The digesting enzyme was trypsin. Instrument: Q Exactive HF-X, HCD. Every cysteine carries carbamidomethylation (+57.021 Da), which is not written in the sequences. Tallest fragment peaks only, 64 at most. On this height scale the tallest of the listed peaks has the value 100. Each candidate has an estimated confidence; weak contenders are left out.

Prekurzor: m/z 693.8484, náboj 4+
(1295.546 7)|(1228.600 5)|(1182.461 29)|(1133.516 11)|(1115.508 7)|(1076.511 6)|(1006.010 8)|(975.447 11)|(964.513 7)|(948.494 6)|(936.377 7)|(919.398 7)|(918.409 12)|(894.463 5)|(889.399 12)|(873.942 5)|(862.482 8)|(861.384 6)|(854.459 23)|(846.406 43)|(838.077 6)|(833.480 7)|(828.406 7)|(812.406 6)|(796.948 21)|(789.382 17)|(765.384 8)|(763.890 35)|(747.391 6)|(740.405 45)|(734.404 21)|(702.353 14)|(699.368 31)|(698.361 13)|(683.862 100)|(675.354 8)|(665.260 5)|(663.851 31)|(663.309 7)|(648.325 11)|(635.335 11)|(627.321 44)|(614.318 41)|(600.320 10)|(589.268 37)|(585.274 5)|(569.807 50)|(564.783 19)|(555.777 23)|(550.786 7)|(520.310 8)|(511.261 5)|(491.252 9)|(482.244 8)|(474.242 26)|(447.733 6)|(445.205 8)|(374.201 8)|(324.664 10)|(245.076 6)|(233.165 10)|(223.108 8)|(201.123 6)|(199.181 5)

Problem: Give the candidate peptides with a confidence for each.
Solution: RQPEHVFSFVVAELGTEGSIDGNQR
Reliability: 99%
Alternatives: -

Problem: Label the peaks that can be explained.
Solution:
201.123: internal-SI
324.664: b5++
374.201: b6++
447.733: b7++
474.242: y4
482.244: b8-H2O++
491.252: b8++
511.261: b4
555.777: b9-H2O++
564.783: b9++
589.268: y5
614.318: b10++
648.325: b5
663.851: b11++
699.368: b12++
702.353: y6
747.391: b6
763.890: b13++
789.382: y7
828.406: y8-H2O
846.406: y8
894.463: b7
975.447: y9
1115.508: y11-H2O
1133.516: y11
1228.600: y12-H2O
Likely interfering peptide: VINDNFGIKEALMTTVHAM(ox)TATQMVVDGTSKK [z=5] - y5 520.310, y6 635.335, y7 734.404, y9 964.513